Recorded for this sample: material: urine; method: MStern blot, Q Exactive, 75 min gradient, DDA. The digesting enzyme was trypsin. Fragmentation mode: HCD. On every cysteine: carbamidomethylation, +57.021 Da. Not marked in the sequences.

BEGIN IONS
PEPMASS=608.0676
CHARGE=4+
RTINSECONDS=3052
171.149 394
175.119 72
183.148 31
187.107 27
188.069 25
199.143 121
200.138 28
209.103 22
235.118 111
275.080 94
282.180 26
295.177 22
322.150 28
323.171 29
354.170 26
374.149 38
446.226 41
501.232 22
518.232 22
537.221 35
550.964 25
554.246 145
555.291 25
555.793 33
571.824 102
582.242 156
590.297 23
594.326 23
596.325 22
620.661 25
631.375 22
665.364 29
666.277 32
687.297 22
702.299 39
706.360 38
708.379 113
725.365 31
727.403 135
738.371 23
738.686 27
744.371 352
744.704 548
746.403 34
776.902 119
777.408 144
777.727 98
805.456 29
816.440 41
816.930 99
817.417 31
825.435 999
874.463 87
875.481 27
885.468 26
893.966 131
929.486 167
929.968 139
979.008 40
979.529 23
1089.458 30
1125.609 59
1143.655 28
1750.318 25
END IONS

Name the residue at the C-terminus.
Arginine [R].

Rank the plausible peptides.
  VVGGCVAHPHSWPWQVSLRTR (confident, 99%)

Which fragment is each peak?
171.149 is a2, 175.119 is y1, 187.107 is internal-VS, 199.143 is b2, 209.103 is internal-AH, 235.118 is internal-HP, 275.080 is internal-GGC, 295.177 is b4-H2O, 322.150 is internal-PHS, 374.149 is internal-VGGC, 571.824 is y9++, 706.360 is y17+++, 708.379 is y11++, 725.365 is y18+++, 744.371 is y19+++, 744.704 is y19+++ M+1, 776.902 is y12++, 777.408 is y12++ M+1, 816.440 is y13-H2O++, 816.930 is y13-NH3++, 825.435 is y13++, 893.966 is y14++, 929.486 is y15++, 979.008 is y16++, 1125.609 is y9-NH3

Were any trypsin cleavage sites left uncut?
1 missed: after R19.